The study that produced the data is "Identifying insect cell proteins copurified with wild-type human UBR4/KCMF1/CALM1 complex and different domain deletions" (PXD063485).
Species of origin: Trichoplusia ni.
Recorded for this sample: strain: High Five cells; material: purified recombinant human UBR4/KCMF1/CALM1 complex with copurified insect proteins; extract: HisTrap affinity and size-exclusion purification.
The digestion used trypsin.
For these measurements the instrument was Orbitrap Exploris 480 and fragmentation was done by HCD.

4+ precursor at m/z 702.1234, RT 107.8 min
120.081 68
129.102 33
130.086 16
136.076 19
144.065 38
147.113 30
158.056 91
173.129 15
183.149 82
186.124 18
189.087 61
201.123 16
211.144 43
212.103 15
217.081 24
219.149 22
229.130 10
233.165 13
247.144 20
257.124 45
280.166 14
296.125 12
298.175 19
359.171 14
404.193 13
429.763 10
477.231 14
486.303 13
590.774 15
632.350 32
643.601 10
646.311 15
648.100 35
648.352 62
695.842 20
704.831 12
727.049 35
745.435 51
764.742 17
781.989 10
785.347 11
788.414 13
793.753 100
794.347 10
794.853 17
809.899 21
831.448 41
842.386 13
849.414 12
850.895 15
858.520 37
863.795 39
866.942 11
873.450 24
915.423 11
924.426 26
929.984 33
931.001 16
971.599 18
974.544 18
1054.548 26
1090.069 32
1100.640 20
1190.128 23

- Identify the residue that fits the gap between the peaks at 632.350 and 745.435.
  The residue matching the gap of 113.085 is leucine or isoleucine (L/I), residue mass 113.084.

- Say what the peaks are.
  - y22+++, 793.753
- PL-CO internal, 183.149
- y24++++ iso1, 648.352
- a2+, 189.087
- y7+, 745.435
- PL internal, 211.144
- y23+++, 831.448
- y24+++, 863.795
- y8+, 858.520
- y24++++, 648.100
- y20+++, 727.049
- y1-H2O+, 129.102
- y20++, 1090.069
- y6+, 632.350
- y1+, 147.113
- y19++, 1054.548
- b2+, 217.081
- y22++, 1190.128
- y10+, 1100.640
- immonium Y, 136.076
- PLS internal, 298.175
- y9+, 971.599
- y21+++, 764.742
- LS internal, 201.123
- y1-NH3+, 130.086
- LS-CO internal, 173.129
- PLS-H2O internal, 280.166
- y9++, 486.303
- b3-H2O+, 296.125
- y8++, 429.763

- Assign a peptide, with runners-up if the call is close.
  * DTPLSLAC[+57.0215]SGGRYEVVELILSRGANK [high]